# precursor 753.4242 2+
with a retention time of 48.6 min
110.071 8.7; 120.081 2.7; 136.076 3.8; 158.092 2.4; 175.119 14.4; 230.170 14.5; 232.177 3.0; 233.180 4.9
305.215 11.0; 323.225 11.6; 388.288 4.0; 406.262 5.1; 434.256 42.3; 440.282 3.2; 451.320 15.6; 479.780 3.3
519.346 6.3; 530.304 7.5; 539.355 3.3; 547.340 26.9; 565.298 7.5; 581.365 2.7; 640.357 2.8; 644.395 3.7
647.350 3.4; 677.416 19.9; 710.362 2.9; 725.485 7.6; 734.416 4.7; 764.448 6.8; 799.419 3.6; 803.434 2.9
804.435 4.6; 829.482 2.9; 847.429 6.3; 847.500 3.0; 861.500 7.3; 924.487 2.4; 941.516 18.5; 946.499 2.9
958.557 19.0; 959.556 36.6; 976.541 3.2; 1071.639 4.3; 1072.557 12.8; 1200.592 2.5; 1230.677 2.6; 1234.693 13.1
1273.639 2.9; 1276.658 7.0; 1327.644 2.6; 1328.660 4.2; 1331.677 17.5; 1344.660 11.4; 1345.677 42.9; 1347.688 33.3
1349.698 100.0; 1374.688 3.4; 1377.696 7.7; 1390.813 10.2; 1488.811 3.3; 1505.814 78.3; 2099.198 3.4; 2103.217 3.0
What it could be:
  DK(+304.21)WIENLQR, moderate, 70%
  anything else, very low, 30%
Measured neutral mass: 1504.834 Da
Annotated peaks: y1 175.119, y4 530.304, y8 1390.813, b3 734.416, b4 847.500, b5 976.541, y1-NH3 158.092, b4-H2O 829.482, tag ion 305.215

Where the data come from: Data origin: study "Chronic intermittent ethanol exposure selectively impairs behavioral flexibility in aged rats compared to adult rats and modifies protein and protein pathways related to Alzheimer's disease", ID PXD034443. The sample material stems from Rattus norvegicus. The sample: material: hippocampus; time: young adult (8 weeks old at start); tmt mix: ethanol gavage and water gavage rats; fraction: 21. Peptides were produced with trypsin as the protease. Instrument used: Q Exactive HF.